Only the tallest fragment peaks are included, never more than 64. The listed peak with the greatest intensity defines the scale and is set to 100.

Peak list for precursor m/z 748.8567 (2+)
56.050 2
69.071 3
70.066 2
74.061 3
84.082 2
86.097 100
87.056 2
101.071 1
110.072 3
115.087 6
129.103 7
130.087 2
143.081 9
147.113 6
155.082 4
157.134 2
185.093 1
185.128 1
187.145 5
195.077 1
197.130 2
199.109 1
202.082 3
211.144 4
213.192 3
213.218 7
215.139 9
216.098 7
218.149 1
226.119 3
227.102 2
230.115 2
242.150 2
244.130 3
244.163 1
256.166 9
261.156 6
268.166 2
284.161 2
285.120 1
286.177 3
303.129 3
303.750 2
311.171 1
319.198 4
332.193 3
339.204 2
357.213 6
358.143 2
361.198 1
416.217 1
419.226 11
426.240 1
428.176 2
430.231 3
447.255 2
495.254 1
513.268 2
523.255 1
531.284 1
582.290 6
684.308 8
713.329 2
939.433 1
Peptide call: AAITNSPEMYSANK
Match probability: 0.99
Modified residues: none
Elemental formula: C63H101N17O23S
Calculated mass: 1495.6977 Da
Matched intensity: 78%
Cleavages seen: 10 of 13
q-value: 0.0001
Observed mass: 1495.699 Da
Fragment annotation: y1 147.113, y2 261.156, y3 332.193, y4 419.226, y5 582.290, y6 713.329, y8 939.433, b2 143.081, b3 256.166, b4 357.213, y1-H2O 129.103, y1-NH3 130.087, y2-NH3 244.130, b4-H2O 339.204, a2 115.087, int AI-CO 157.134, int SP 185.093, int AI 185.128, int IT-CO 187.145, int IT-H2O 197.130, int PE-CO 199.109, int NS 202.082, int IT 215.139, int TN 216.098, int PE 227.102, int AIT-H2O 268.166, int TNS-H2O 285.120, int AIT 286.177, int TNS 303.129, int PEM 358.143, int ITNS 416.217, int NSPE 428.176, immonium P 70.066, immonium T 74.061, immonium K-NH3 84.082, immonium L/I 86.097, immonium N 87.056

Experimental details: The sample analysed here came from Fructobacillus tropaeoli. Sample details: strain: CRL 2034; material: cell-free extract; medium: MRSf; time: 24 h growth; extract: size-exclusion chromatography selenium peak fraction, trypsin digest. Enzyme used for proteolysis: trypsin. Spectra were recorded on Q Exactive HF using HCD fragmentation.